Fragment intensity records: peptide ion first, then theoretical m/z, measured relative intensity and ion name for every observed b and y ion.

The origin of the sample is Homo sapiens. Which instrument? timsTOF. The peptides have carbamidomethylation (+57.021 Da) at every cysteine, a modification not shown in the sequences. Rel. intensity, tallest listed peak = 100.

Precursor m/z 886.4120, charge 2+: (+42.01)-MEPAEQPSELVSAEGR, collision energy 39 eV
303.101,47 <b2>
361.183,37 <y3>
400.154,42 <b3>
432.220,60 <y4>
471.191,45 <b4>
519.252,32 <y5>
600.233,83 <b5>
618.321,34 <y6>
731.405,36 <y7>
860.447,16 <y8>
947.479,57 <y9>
1041.419,21 <b9>
1044.532,100 <y10>
1154.503,37 <b10>
1172.591,22 <y11>
1301.633,17 <y12>
1372.670,28 <y13>
1469.723,17 <y14>

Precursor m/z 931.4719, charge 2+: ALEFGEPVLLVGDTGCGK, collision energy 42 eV
314.171,45 <b3>
364.165,29 <y3>
421.186,24 <y4>
461.239,51 <b4>
518.261,32 <b5>
522.234,45 <y5>
637.261,21 <y6>
647.304,100 <b6>
694.282,66 <y7>
744.356,26 <b7>
793.351,65 <y8>
843.425,57 <b8>
906.435,94 <y9>
956.509,64 <b9>
1019.519,45 <y10>
1069.593,56 <b10>
1118.587,48 <y11>
1168.661,34 <b11>
1215.640,78 <y12>
1225.683,31 <b12>
1340.710,43 <b13>
1344.683,36 <y13>
1401.704,22 <y14>
1441.757,30 <b14>
1548.773,15 <y15>

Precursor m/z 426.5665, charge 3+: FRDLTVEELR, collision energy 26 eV
288.203,100 <y2>
417.246,36 <y3>
419.204,61 <b3>
532.288,69 <b4>
546.288,65 <y4>
633.336,62 <b5>
645.357,74 <y5>
732.404,26 <b6>
746.404,53 <y6>
861.446,71 <b7>

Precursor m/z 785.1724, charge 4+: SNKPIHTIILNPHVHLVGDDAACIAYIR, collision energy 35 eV
261.655,20 <y4++>
330.177,16 <b3>
389.714,38 <b7++>
398.213,44 <y6++>
433.731,13 <y7++>
446.256,26 <b8++>
451.266,25 <y3>
502.798,15 <b9++>
522.303,100 <y4>
559.340,49 <b10++>
584.277,34 <y10++>
616.362,9 <b11++>
635.388,55 <y5>
664.888,12 <b12++>
677.373,14 <b6>
733.417,19 <b13++>
782.952,21 <b14++>
787.393,24 <y14++>
795.418,67 <y6>
851.481,27 <b15++>
866.455,10 <y7>
891.505,11 <b8>
905.457,15 <y16++>
908.023,12 <b16++>
937.492,15 <y8>
953.983,26 <y17++>
957.557,37 <b17++>
1004.589,12 <b9>
1043.581,18 <b19++>
1052.519,24 <y9>
1067.547,18 <y19++>
1101.095,11 <b20++>
1117.673,9 <b10>
1124.089,8 <y20++>
1136.614,12 <b21++>
1167.546,8 <y10>
1172.132,22 <b22++>
1180.631,8 <y21++>
1224.568,13 <y11>
1231.716,28 <b11>
1252.147,12 <b23++>
1323.636,24 <y12>
1436.720,19 <y13>

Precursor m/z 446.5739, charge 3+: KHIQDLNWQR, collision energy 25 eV
266.161,31 <b2>
303.178,84 <y2>
311.669,13 <b5++>
379.245,50 <b3>
425.233,46 <b7++>
480.238,35 <y7++>
489.257,29 <y3>
507.304,29 <b4>
603.300,100 <y4>
605.310,23 <y9++>
622.331,52 <b5>
716.384,20 <y5>
735.415,27 <b6>
831.411,15 <y6>
849.458,22 <b7>
959.469,14 <y7>
1072.553,25 <y8>

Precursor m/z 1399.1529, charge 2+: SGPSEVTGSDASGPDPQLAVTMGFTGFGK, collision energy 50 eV
713.362,100 <y7>
715.326,24 <b8>
844.402,35 <y8>
945.450,46 <y9>
988.422,61 <b11>
1075.454,26 <b12>
1115.555,52 <y11>
1344.555,45 <b15>

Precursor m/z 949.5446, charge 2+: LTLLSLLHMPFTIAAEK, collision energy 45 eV
328.223,99 <b3>
528.339,65 <b5>
531.314,87 <y5>
632.361,97 <y6>
641.423,54 <b6>
754.507,39 <b7>
876.483,98 <y8>
891.566,67 <b8>
1007.523,60 <y9>
1022.607,65 <b9>
1144.582,52 <y10>
1257.666,97 <y11>
1266.728,100 <b11>
1480.860,61 <b13>